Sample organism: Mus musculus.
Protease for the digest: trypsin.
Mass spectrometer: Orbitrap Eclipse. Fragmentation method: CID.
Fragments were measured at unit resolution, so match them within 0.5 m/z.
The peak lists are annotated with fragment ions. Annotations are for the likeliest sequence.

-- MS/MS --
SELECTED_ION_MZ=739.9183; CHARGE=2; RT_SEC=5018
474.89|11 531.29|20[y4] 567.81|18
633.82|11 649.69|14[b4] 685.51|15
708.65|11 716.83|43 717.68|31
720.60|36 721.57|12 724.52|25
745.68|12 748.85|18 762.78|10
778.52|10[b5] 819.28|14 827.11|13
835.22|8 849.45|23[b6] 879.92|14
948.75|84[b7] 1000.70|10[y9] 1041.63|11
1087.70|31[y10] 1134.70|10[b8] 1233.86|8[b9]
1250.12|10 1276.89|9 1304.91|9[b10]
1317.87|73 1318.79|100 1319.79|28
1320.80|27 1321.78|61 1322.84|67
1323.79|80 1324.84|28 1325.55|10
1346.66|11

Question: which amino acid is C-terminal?
R (arginine).

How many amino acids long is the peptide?
It contains 11 residues.

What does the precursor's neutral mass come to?
Computed: 1477.822 Da. Method: (m/z − 1.00728) × 2.

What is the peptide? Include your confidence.
- [TMTpro]-SSGLT[Formyl]AVWVAR: good, 85%
- something else: speculative, 15%

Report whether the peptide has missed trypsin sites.
Zero.